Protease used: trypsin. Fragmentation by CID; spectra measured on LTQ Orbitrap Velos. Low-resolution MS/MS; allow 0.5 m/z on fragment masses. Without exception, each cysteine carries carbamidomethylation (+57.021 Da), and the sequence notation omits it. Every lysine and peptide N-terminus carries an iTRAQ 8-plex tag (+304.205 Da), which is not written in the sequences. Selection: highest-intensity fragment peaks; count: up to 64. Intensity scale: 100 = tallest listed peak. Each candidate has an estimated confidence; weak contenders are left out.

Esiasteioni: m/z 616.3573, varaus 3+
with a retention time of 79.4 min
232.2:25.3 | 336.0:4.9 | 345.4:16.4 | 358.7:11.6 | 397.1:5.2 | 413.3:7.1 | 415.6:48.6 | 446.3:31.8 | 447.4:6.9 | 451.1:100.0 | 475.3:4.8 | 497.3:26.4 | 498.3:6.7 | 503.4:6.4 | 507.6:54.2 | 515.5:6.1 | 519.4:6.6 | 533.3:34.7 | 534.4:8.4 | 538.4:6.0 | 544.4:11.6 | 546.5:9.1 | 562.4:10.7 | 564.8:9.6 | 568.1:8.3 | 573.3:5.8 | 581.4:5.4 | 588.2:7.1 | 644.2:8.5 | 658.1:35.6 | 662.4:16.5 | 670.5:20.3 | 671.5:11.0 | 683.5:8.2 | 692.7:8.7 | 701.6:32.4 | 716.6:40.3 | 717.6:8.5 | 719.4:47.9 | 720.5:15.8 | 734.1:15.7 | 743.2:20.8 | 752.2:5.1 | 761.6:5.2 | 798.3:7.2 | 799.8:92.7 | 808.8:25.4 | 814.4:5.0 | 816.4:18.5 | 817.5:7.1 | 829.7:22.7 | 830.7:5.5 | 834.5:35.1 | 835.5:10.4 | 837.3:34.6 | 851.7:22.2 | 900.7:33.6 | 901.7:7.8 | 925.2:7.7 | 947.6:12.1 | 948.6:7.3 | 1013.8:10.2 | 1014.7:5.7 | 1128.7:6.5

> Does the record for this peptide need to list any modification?
No, nothing to report.

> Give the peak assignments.
232.2  y2 +GR
345.4  y3 +L
446.3  y4 +T
533.3  y5 +S
662.4  y6 +E
719.4  y7 +G
834.5  y8 +D
947.6  y9 +L
475.3  b2 +AV
546.5  b3 +A
716.6  b5 +AV
829.7  b6 +L
415.6  b6^2+
900.7  b7 +A
451.1  b7^2+
1013.8  b8 +L
507.6  b8^2+
1128.7  b9 +D
564.8  b9^2+
658.1  b11^2+ +GE
701.6  b12^2+ +S
752.2  b13^2+ +T
808.8  b14^2+ +L
837.3  b15^2+ +G
816.4  y8-H2O
692.7  b12-H2O^2+
743.2  b13-H2O^2+
799.8  b14-H2O^2+
534.4  y5 isotope
717.6  b5 isotope
720.5  y7 isotope
817.5  y8-H2O isotope
830.7  b6 isotope
835.5  y8 isotope
901.7  b7 isotope
948.6  y9 isotope
1014.7  b8 isotope

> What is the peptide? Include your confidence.
AVAAVLALDGESTLGR
Est. probability: 99%
Also possible: none in contention

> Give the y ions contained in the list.
y2, y3, y4, y5, y6, y7, y8 and y9.

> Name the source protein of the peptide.
X-ray repair cross complementing 5 (Xrcc5, A0ABK0LB79, Rattus norvegicus), residues 24 to 39; number of other genes with the same peptide: 1.